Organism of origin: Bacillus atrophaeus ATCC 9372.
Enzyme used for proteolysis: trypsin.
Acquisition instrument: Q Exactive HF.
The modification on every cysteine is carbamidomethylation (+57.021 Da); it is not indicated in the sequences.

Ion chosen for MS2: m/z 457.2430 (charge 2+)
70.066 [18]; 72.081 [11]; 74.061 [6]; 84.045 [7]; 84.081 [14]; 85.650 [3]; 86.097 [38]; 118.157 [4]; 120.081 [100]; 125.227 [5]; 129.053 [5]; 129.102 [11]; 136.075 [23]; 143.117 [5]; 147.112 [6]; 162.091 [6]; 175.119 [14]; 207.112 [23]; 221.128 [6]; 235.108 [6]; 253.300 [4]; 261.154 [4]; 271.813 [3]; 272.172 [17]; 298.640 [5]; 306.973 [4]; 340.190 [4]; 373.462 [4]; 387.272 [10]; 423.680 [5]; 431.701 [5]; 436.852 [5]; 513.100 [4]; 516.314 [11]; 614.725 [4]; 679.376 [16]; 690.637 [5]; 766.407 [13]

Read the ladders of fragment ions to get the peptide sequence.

For precursor m/z 457.2430 and charge 2+: neutral mass 912.471 Da.

From a start of water plus a proton (19.018), the y ions read from the C-terminal end:
y1 175.119: +156.101 = R
y3 387.272: +212.153 = a gap (could be L/I + V, in either order)
y4 516.314: +129.042 = E
y5 679.376: +163.062 = Y
y6 766.407: +87.031 = S
Subtract the last y ion from the whole peptide (MH+): 147.07 = F

Partial sequence: FSYE[212.153 Da]R.

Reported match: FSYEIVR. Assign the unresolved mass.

212.153: IV, 212.152 by calculation
Total: 912.471 Da calculated, 912.471 Da from the precursor.

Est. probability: 99%
Annotated peaks: 175.119 is y1 +R, 387.272 is y3 +IV, 516.314 is y4 +E, 679.376 is y5 +Y, 340.190 is y5(2+), 766.407 is y6 +S, 235.108 is b2 +FS, 207.112 is a2, 72.081 is imm(V), 84.045 is imm(E-18), 86.097 is imm(L/I), 120.081 is imm(F), 136.075 is imm(Y)